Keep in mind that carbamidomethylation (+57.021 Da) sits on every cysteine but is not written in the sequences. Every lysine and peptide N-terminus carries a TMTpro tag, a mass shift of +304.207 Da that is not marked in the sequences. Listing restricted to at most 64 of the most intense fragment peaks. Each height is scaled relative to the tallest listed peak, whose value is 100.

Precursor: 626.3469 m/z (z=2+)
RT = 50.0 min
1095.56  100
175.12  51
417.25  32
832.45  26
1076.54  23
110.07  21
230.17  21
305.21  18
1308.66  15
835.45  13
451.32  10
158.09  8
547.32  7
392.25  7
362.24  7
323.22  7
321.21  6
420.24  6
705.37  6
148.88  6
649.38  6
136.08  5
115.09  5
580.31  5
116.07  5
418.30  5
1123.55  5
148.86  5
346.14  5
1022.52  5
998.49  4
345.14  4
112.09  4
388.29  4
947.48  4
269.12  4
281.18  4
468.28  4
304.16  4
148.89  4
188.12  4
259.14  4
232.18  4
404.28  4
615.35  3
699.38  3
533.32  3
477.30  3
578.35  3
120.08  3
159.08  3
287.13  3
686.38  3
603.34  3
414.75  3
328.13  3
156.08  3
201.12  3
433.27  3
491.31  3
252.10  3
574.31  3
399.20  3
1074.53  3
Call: SVSAADIER, high, 99%
Mods: only the fixed ones; Monoisotopic mass: 1250.6791 Da; Backbone bonds with an ion: 7 of 8; Source protein: Katanin p60 ATPase-containing subunit A1 (Katna1, Q9WV86); Location: 472-480; Species: Mus musculus; Order not shown by the fragments: A5-D6
Annotation: y1 +R = 175.12, y2 +E = 304.16, y3 +I = 417.25, b1 +S = 392.25, b2 +V = 491.31, b3 +S = 578.35, b4 +A = 649.38, b6 +AD = 835.45, y1-NH3 = 158.09, y2-NH3 = 287.13, internal SAAD = 345.14, immonium R-NH3 = 112.09, tag ion = 305.21

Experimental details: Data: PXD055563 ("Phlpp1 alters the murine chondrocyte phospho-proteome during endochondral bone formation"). Organism(s): Mus musculus. For digestion, trypsin was used. Tandem mass spectra were obtained on Orbitrap Fusion Lumos.